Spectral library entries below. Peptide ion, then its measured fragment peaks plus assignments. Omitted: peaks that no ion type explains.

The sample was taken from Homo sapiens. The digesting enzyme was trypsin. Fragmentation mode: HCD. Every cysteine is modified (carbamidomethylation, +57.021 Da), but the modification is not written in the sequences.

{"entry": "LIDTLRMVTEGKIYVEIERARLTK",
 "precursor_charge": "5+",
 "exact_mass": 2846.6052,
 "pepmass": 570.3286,
 "m_z": [129.103, 136.076, 147.113, 199.181, 227.176, 372.747, 486.267, 493.810, 558.334, 559.335, 599.356, 607.866, 670.373, 680.390, 680.888, 689.397, 736.939, 737.433, 745.940, 802.462, 809.990, 836.148, 836.479, 838.500, 874.484, 903.021, 953.548],
 "y": [57, 9, 5, 86, 12, 7, 10, 19, 5, 16, 7, 21, 4, 11, 13, 100, 6, 13, 92, 8, 7, 4, 8, 25, 11, 7, 9],
 "ann": ["y1-H2O", "Y immonium", "y1", "a2", "b2", "y6++", "internal DTLR", "y8++", "y9++", "y14+++", "y10-NH3++", "y10++", "b12-H2O++", "y11-H2O++", "y11-NH3++", "y11++", "y12-H2O++", "y12-NH3++", "y12++", "y20+++", "y13++", "y21+++", "y21+++ M+1", "y14++", "y22+++", "y15++", "y16++"]}
Conf.: 0.99

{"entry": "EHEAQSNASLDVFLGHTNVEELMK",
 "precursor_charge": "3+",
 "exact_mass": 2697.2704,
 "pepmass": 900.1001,
 "m_z": [110.072, 120.081, 129.103, 130.086, 147.113, 249.098, 261.159, 267.108, 278.152, 378.140, 391.234, 396.152, 449.177, 520.283, 550.771, 577.235, 583.247, 591.754, 595.248, 894.096, 916.459, 963.480, 1052.523, 1157.561, 1263.569, 1270.638, 1281.563, 1417.730, 1631.818],
 "y": [13, 17, 7, 12, 30, 71, 8, 100, 27, 28, 13, 57, 27, 10, 15, 14, 8, 13, 27, 34, 9, 29, 27, 71, 14, 26, 11, 15, 11],
 "ann": ["H immonium", "F immonium", "y1-H2O", "y1-NH3", "y1", "b2-H2O", "internal FL", "b2", "y2", "b3-H2O", "y3", "b3", "b4-H2O", "y4", "y9++", "b5-H2O", "b11-NH3++", "b11++", "b5", "p-H2O+++", "y16++", "y8", "y19++", "y10", "b12-H2O", "y11", "b12", "y12", "y14"]}
Conf.: 0.99

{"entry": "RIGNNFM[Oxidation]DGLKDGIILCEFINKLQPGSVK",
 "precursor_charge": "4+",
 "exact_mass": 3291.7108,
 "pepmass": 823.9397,
 "m_z": [101.071, 102.055, 104.053, 120.081, 129.102, 130.087, 133.043, 147.113, 487.288, 555.301, 598.320, 615.868, 728.433, 760.392, 777.109, 807.942, 808.434, 815.431, 816.942, 819.433, 819.673, 819.927, 820.185, 830.927, 831.426, 849.404, 893.480, 913.498, 951.506, 970.567, 1105.542, 1106.540, 1134.548],
 "y": [29, 14, 8, 100, 62, 10, 14, 23, 33, 8, 8, 9, 14, 8, 11, 21, 45, 9, 9, 21, 14, 25, 24, 11, 16, 8, 8, 9, 9, 14, 8, 10, 8],
 "ann": ["Q immonium", "E immonium", "M immonium", "F immonium", "y1-H2O", "y1-NH3", "C(cam) immonium", "y1", "y5", "b5", "y6-NH3", "y11++", "y7", "y13++", "y21+++", "y14-H2O++", "y14-NH3++", "y22+++", "y14++", "p-H2O++++", "p-NH3++++", "p-NH3++++ M+1", "p-NH3++++ M+2", "b15++", "b15++ M+1", "b7", "b23+++", "y24+++", "y25+++", "y9", "b19++", "a10", "b10"]}
Conf.: 0.99

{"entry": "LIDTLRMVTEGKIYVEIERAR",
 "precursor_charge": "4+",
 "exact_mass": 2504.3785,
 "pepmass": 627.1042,
 "m_z": [136.076, 157.109, 175.119, 186.124, 187.144, 199.181, 201.124, 201.633, 215.140, 227.175, 235.146, 243.134, 246.157, 263.140, 322.697, 402.257, 486.272, 518.285, 531.298, 574.828, 644.390, 667.385, 688.384, 722.071, 755.413, 756.409, 760.413, 773.439, 782.433, 798.107, 843.477, 1018.525, 1035.565, 1131.609, 1172.640],
 "y": [4, 2, 15, 4, 2, 58, 4, 7, 3, 4, 2, 2, 7, 3, 9, 5, 4, 8, 3, 19, 4, 14, 8, 29, 7, 9, 100, 3, 9, 29, 3, 6, 3, 3, 3],
 "ann": ["Y immonium", "y1-H2O", "y1", "internal GK", "internal TL-CO", "a2", "internal VT", "y3++", "internal TL", "b2", "internal YV-CO", "internal EI", "y2", "internal YV", "y5++", "y3", "internal DTLR", "y8++", "y4", "y9++", "y5", "y11++", "y17+++", "y18+++", "y6-H2O", "y6-NH3", "y19+++", "y6", "y13++", "y20+++", "b7", "y8-NH3", "y8", "y9-NH3", "b10"]}
Conf.: 0.99